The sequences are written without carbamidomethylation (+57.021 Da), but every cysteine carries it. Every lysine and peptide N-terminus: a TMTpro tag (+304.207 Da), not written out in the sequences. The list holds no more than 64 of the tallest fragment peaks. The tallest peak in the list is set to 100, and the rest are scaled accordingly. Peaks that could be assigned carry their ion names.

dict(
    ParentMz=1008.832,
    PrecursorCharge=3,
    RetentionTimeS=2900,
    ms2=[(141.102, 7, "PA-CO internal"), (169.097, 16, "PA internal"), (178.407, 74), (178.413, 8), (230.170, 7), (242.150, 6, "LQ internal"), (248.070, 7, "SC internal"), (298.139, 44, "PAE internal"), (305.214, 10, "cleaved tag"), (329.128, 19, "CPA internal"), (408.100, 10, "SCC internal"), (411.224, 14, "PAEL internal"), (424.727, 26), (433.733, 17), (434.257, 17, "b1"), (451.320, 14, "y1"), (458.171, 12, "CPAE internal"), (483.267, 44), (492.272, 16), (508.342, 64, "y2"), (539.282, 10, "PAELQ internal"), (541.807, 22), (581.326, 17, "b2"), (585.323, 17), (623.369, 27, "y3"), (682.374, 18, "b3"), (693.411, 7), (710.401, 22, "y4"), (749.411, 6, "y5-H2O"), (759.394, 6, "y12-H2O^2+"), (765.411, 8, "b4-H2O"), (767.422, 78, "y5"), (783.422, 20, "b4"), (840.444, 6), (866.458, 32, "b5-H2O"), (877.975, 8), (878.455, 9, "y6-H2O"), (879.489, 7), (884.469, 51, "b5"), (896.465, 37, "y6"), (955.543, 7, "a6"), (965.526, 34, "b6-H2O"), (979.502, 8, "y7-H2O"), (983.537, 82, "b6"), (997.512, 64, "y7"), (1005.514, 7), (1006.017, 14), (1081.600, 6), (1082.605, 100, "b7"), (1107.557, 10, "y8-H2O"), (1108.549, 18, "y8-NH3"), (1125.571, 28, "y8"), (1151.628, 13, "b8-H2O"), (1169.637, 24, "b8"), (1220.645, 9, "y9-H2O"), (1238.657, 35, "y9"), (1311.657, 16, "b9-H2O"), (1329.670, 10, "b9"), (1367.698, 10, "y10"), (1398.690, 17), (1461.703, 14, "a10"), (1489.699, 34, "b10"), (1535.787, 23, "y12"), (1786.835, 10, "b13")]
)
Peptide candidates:
* EFTTTVVSCCPAELQTEGSN[+0.9840]GK 99%
Modifications: deamidation on N20; Molecular formula: C115[13C]14H208N28[15N]4O46S2; Calculated monoisotopic mass: 3023.4713 Da; Intensity explained: 79%; Protein match: Alanyl-tRNA editing protein Aarsd1 (AARSD1, Q9BTE6); Location: 13-34; Residues the ladder does not order: P11-A12

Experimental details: The sample is from Homo sapiens. The sample: strain: HCT116; material: cell lysate; extract: soluble fraction after 48-58 °C heat gradient; multiplexed treatments: water control, O-acetyl-ADP-ribose, ADP-ribose, nicotinamide, NAD, AMP (1 mM each). The proteins underwent trypsin digestion. Spectra were recorded on Orbitrap Fusion Lumos using HCD fragmentation.